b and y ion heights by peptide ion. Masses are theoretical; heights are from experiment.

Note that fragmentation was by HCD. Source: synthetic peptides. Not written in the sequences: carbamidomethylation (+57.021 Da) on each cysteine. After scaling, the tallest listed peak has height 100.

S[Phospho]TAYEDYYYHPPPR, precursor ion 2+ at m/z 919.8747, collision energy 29
466.2773; 100 "y4" / 750.3331; 23 "y11++" / 1336.5957; 18 "y10" / 1207.5531; 17 "y9" / 603.3362; 16 "y5" /
369.2245; 15 "y3" / 929.4628; 15 "y7" / 785.8517; 11 "y12++" / 836.3755; 11 "y13++" / 1092.5261; 11 "y8" /
1499.6591; 10 "y11" / 766.3995; 9 "y6" / 1373.4722; 9 "b10" / 340.0904; 8 "b3" / 546.7667; 5 "y8++" /
668.8015; 5 "y10++" / 269.0533; 4 "b2" / 604.2802; 4 "y9++" / 175.1190; 3 "y1" / 272.1717; 3 "y2"

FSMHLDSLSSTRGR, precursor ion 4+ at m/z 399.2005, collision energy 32
546.2938; 100 "y10++" / 410.2180; 81 "y11+++" / 432.2383; 73 "y8++" / 489.7518; 71 "y9++" / 614.8233; 39 "y11++" /
332.1803; 13 "y6++" / 482.9088; 10 "y13+++" / 175.1190; 6 "y1" / 388.7223; 6 "y7++" / 453.8981; 5 "y12+++" /
663.3533; 5 "y6" / 232.1404; 3 "y2" / 288.6642; 3 "y5++" / 130.0854; 2 "y3+++" / 235.1077; 2 "b2" /
576.3212; 2 "y5" / 863.4694; 2 "y8" / 978.4963; 1 "y9"

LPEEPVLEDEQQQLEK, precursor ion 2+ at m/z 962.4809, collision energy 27
1455.7325; 100 "y12" / 469.2293; 68 "b4" / 905.9389; 68 "y15++" / 728.3699; 41 "y12++" / 1146.5273; 32 "y9" /
1259.6113; 32 "y10" / 665.3505; 27 "b6" / 1017.4847; 27 "y8" / 340.1867; 23 "b3" / 211.1441; 18 "b2" /
778.4345; 14 "b7" / 902.4578; 14 "y7" / 147.1128; 9 "y1" / 276.1554; 9 "y2" / 389.2395; 9 "y3" /
517.2980; 9 "y4" / 773.4152; 9 "y6" / 792.8912; 9 "y13++" / 907.4771; 9 "b8" / 1022.5041; 9 "b9" /
1358.6798; 9 "y11" / 1584.7751; 9 "y13" / 1713.8177; 9 "y14" / 645.3566; 5 "y5"